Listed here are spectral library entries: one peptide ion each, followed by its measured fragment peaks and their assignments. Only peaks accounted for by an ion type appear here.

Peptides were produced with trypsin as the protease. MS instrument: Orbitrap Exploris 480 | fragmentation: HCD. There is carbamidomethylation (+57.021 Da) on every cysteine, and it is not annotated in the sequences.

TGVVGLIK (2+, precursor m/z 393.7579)
129.102	99	y1-H2O
130.086	26	y1-NH3
131.082	34	a2
147.113	59	y1
159.076	60	b2
256.165	9	int. GVV
258.144	25	b3
260.196	28	y2
430.302	48	y4
529.370	100	y5
628.439	45	y6
685.461	64	y7
Match confidence: 0.99